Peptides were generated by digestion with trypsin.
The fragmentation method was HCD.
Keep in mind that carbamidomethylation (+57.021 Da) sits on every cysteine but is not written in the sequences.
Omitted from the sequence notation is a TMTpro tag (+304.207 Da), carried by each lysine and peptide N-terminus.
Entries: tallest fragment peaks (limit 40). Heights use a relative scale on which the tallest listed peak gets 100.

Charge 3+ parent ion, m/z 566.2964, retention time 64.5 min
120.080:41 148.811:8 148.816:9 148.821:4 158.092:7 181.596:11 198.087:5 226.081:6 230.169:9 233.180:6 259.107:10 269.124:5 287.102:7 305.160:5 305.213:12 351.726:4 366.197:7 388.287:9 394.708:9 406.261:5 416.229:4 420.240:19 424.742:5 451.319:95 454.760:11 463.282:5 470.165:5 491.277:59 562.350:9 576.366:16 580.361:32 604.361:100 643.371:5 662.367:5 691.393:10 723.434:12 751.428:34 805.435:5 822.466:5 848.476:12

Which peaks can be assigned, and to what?
120.080	immonium F
305.213	cleaved tag
420.240	b1+
424.742	y5-H3PO4++
451.319	y1+
463.282	a2+
491.277	b2+
562.350	y2-H2O+
576.366	a3+
580.361	y2+
604.361	b3+
691.393	y3-NH3+
723.434	a4+
751.428	b4+
822.466	b5+
848.476	y5-H3PO4+

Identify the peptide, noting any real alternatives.
DALFAS[Phospho]QEK - firm

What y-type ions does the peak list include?
y1 and y2.

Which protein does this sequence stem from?
Peroxisomal biogenesis factor 19 (Pex19, Q8VCI5), residues 61 to 69.

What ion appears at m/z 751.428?
You are looking at b4+ at m/z 751.428, which corresponds to the first 4 residues (DALF), charge 1+.

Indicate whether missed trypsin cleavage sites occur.
None.